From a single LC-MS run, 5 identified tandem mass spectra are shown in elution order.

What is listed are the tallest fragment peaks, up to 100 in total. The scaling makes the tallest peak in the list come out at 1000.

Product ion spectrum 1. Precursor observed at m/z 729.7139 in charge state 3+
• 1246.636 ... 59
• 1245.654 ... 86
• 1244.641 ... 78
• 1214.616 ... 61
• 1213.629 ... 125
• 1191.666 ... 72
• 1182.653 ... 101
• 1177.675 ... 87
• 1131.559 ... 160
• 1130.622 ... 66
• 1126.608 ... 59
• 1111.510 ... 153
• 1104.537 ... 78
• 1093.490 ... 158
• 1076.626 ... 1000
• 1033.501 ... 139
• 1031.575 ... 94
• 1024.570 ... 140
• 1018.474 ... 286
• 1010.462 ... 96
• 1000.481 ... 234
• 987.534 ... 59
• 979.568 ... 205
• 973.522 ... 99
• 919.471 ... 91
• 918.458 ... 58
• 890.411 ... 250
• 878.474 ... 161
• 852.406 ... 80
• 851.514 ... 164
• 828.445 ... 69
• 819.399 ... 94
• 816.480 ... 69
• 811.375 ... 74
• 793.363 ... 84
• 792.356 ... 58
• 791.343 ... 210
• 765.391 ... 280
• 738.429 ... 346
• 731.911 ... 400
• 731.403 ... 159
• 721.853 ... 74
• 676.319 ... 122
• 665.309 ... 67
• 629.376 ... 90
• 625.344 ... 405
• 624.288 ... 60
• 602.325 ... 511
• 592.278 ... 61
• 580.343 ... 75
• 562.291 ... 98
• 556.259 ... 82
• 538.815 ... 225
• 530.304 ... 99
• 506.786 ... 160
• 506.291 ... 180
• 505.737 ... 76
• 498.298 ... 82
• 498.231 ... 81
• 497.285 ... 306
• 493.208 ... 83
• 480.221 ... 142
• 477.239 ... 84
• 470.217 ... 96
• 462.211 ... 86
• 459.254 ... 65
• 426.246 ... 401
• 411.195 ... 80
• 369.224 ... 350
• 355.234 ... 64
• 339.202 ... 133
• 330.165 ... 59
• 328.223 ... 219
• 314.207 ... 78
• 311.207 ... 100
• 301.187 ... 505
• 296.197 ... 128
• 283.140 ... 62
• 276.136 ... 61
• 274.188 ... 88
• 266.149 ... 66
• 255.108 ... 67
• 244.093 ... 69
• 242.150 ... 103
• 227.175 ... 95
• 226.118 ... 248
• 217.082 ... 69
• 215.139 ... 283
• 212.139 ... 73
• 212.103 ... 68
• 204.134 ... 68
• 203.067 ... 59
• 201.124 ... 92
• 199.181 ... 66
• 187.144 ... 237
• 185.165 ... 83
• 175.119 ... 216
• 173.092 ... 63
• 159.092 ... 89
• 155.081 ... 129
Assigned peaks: 175.119 is y(1), 369.224 is y(3), 426.246 is y(4), 497.285 is y(5), 625.344 is y(6), 738.429 is y(7), 851.514 is y(8), 979.568 is y(10), 1076.626 is y(11), 538.815 is y(11)++, 1177.675 is y(12), 498.231 is b(7), 811.375 is b(10), 1010.462 is b(12), 1111.510 is b(13), 530.304 is y(11)-NH3++, 580.343 is y(12)-H2O++, 255.108 is b(4)-H2O, 480.221 is b(7)-H2O, 665.309 is b(9)-H2O, 793.363 is b(10)-H2O, 1093.490 is b(13)-H2O, 212.103 is internal-GPG, 226.118 is internal-PGA, 242.150 is internal-GAL, 283.140 is internal-GPGA, 339.202 is internal-PGAL, 355.234 is internal-LLQ
Suggested sequence: AGSGPGAGQQQATPGALLQAGPPR (prob. 99%)
Chemical formula: C92H151N31O31

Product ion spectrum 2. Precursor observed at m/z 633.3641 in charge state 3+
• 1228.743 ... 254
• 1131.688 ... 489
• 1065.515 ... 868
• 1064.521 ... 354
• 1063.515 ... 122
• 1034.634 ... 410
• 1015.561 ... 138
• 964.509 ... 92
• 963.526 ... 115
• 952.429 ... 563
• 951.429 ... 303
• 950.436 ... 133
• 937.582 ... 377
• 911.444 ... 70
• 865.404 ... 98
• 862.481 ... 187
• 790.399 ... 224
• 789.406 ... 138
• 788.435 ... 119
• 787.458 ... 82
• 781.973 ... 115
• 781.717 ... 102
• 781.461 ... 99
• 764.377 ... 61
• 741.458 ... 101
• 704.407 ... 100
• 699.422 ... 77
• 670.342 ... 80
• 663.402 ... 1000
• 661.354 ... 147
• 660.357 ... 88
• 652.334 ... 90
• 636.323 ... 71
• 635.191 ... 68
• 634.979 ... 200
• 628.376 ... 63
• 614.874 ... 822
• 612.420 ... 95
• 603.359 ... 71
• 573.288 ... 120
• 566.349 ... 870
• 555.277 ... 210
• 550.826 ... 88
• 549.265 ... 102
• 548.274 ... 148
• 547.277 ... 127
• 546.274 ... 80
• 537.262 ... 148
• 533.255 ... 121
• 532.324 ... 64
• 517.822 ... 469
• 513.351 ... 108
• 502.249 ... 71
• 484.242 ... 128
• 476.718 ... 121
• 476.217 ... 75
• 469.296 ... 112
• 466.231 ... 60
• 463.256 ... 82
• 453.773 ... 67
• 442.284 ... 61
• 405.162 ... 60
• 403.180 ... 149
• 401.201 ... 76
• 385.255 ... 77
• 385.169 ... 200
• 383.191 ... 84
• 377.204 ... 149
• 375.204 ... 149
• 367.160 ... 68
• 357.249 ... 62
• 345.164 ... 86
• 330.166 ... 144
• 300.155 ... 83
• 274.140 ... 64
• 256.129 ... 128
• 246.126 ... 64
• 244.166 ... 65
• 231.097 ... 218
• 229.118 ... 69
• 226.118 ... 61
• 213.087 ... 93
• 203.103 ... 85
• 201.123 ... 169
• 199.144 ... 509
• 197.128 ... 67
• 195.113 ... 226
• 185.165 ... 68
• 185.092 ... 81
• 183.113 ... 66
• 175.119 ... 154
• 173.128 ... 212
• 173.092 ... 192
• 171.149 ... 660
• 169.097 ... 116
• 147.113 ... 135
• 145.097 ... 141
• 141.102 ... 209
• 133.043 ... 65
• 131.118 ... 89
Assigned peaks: 147.113 is y(1), 513.351 is y(4), 612.420 is y(5), 741.458 is y(6), 937.582 is y(8), 469.296 is y(8)++, 1034.634 is y(9), 517.822 is y(9)++, 1131.688 is y(10), 566.349 is y(10)++, 1228.743 is y(11), 614.874 is y(11)++, 663.402 is y(12)++, 173.092 is b(2), 274.140 is b(3), 403.180 is b(4), 502.249 is b(5), 573.288 is b(6), 670.342 is b(7), 256.129 is b(3)-H2O, 385.169 is b(4)-H2O, 484.242 is b(5)-H2O, 555.277 is b(6)-H2O, 652.334 is b(7)-H2O, 145.097 is a(2), 300.155 is internal-EVA, 330.166 is internal-TEV, 401.201 is internal-ATEV
Suggested sequence: TATEVAPPPPPVEVPIRK (prob. 99%)
Chemical formula: C87H144N22O25

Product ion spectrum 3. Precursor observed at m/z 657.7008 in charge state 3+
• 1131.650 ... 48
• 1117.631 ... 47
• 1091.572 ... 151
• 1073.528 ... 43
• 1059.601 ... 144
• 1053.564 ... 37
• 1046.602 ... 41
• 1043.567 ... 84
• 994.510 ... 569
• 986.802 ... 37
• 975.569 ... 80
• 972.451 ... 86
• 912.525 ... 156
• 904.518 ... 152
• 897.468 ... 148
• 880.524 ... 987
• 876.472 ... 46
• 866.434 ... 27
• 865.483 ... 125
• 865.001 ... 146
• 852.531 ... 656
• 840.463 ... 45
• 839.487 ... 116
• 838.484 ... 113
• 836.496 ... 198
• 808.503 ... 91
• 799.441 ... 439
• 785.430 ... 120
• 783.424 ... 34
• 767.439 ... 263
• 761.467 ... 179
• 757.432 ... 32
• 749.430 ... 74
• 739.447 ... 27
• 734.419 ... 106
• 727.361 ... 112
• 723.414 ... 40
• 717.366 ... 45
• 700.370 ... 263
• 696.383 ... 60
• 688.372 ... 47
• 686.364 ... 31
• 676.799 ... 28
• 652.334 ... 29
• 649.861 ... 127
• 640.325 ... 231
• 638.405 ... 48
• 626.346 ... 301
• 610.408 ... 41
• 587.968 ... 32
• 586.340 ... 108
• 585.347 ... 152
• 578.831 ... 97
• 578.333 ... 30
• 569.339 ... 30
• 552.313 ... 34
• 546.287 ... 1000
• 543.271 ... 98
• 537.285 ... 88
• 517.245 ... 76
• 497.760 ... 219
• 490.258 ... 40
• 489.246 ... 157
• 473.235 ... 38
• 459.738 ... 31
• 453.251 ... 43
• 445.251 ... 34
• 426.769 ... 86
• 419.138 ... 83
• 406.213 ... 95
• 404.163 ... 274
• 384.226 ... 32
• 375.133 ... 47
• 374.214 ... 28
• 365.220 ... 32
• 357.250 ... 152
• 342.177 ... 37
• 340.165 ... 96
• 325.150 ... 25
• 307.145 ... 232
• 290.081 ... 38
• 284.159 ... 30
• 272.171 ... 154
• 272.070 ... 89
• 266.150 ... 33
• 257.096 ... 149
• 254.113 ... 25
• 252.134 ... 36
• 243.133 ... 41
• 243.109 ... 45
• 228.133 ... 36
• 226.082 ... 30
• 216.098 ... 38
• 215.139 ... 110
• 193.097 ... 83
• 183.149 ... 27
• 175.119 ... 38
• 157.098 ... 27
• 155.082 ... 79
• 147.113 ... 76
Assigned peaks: 147.113 is y(1), 307.145 is y(2), 406.213 is y(3), 543.271 is y(4), 640.325 is y(5), 727.361 is y(6), 897.468 is y(8), 994.510 is y(9), 497.760 is y(9)++, 1091.572 is y(10), 546.287 is y(10)++, 243.133 is b(2), 569.339 is b(5), 767.439 is b(7), 384.226 is b(7)++, 880.524 is b(8), 1131.650 is b(11), 489.246 is y(9)-NH3++, 537.285 is y(10)-H2O++, 552.313 is b(5)-NH3, 749.430 is b(7)-H2O, 215.139 is a(2), 739.447 is a(7), 852.531 is a(8), 155.082 is internal-PG, 252.134 is internal-PPG, 365.220 is internal-IPPG
Suggested sequence: LEGLRPTIPPGISPHVC[+57.0215]K (prob. 99%)
Chemical formula: C88H147N25O24S

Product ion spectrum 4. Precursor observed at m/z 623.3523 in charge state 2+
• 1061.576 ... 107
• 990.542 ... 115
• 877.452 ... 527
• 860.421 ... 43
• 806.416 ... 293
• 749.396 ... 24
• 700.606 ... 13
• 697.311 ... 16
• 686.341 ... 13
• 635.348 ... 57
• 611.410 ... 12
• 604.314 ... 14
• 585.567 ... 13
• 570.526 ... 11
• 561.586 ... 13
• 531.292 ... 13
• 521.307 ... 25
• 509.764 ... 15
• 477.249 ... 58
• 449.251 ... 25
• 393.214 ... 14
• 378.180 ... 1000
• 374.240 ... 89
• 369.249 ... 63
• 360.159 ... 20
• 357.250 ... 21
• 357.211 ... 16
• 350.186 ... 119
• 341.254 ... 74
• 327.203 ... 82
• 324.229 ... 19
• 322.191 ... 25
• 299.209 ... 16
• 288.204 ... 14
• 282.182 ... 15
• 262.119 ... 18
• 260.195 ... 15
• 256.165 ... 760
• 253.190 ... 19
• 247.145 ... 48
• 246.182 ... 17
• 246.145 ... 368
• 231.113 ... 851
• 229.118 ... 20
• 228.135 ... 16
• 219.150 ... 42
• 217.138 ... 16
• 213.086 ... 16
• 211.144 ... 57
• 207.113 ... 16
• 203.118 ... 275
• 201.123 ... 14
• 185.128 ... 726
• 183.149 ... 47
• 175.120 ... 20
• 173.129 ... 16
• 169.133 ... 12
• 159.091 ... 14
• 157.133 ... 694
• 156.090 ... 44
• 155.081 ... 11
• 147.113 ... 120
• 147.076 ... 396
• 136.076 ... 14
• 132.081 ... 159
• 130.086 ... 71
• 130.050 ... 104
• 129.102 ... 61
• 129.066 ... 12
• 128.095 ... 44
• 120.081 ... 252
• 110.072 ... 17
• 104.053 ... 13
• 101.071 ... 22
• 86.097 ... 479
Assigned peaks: 147.113 is y(1), 260.195 is y(2), 374.240 is y(3), 521.307 is y(4), 635.348 is y(5), 749.396 is y(6), 806.416 is y(7), 877.452 is y(8), 990.542 is y(9), 1061.576 is y(10), 531.292 is y(10)++, 185.128 is b(2), 256.165 is b(3), 369.249 is b(4), 129.102 is y(1)-H2O, 130.086 is y(1)-NH3, 357.211 is y(3)-NH3, 860.421 is y(8)-NH3, 157.133 is a(2), 341.254 is a(4), 101.071 is internal-AG-CO, 129.066 is internal-AG, 228.135 is internal-NL, 262.119 is internal-NF, 86.097 is L/I immonium, 120.081 is F immonium
Suggested sequence: ALAIAGNNFNLK (prob. 99%)
Chemical formula: C56H92N16O16

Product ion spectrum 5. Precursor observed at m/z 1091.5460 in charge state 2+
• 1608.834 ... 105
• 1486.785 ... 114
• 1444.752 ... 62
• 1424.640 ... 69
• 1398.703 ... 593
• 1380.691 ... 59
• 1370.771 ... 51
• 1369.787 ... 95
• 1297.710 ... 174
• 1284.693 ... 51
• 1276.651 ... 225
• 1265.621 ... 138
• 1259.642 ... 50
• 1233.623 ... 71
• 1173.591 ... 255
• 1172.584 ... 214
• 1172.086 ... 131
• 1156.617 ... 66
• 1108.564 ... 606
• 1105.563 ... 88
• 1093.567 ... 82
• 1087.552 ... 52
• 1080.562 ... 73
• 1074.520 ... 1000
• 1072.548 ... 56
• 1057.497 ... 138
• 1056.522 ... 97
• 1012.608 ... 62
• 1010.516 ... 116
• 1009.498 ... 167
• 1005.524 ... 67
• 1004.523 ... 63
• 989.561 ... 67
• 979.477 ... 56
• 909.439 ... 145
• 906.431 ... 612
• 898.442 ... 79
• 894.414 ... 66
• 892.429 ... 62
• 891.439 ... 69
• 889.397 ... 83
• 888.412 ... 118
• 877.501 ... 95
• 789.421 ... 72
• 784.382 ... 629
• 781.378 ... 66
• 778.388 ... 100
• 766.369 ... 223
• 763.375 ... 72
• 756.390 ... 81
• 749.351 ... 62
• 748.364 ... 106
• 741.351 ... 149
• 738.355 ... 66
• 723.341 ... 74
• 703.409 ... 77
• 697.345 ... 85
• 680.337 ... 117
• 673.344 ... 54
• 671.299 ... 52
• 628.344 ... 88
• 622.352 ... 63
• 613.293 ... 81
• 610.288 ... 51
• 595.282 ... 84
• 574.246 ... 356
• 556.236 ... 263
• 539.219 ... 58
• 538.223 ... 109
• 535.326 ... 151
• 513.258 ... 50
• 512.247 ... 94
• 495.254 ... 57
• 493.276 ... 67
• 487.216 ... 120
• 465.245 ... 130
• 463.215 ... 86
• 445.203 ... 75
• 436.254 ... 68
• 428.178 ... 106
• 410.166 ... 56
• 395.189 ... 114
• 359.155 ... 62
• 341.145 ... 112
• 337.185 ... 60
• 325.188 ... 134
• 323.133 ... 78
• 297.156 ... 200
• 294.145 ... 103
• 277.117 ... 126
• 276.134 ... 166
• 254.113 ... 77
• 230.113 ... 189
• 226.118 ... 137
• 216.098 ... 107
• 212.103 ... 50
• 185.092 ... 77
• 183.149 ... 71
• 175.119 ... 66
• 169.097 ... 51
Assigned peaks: 294.145 is y(2), 395.189 is y(3), 610.288 is y(5), 906.431 is y(8), 1074.520 is y(10), 1173.591 is y(11), 1398.703 is y(13), 1608.834 is y(15), 185.092 is b(2), 359.155 is b(4), 574.246 is b(6), 671.299 is b(7), 784.382 is b(8), 1009.498 is b(10), 1108.564 is b(11), 1276.651 is b(13), 1444.752 is b(15), 276.134 is y(2)-H2O, 277.117 is y(2)-NH3, 888.412 is y(8)-H2O, 889.397 is y(8)-NH3, 1057.497 is y(10)-NH3, 1380.691 is y(13)-H2O, 254.113 is b(3)-H2O, 341.145 is b(4)-H2O, 428.178 is b(5)-H2O, 556.236 is b(6)-H2O, 766.369 is b(8)-H2O, 756.390 is a(8), 1080.562 is a(11), 169.097 is internal-PA, 212.103 is internal-QT-H2O, 216.098 is internal-SQ, 226.118 is internal-QP, 230.113 is internal-QT, 297.156 is internal-PAQ, 325.188 is internal-PQV, 337.185 is internal-PAPA, 436.254 is internal-QPLP, 445.203 is internal-QSQT, 465.245 is internal-PAPAQ, 487.216 is internal-PSSSQ, 493.276 is internal-PQVPA, 512.247 is internal-PAQSQ, 535.326 is internal-PLPQV, 613.293 is internal-PAQSQT
Suggested sequence: SPSSSQPLPQVPAPAQSQTQF (prob. 99%)
Chemical formula: C95H148N26O33

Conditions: The sample analysed here came from Homo sapiens. Recorded for this sample: material: peripheral blood mononuclear cell nuclear extract; treatment: none (nuclear proteome); extract: nuclear extract, FASP digest; method: label-free, SAX fractionation; fraction: SAX pH 11. Fragmentation mode: HCD.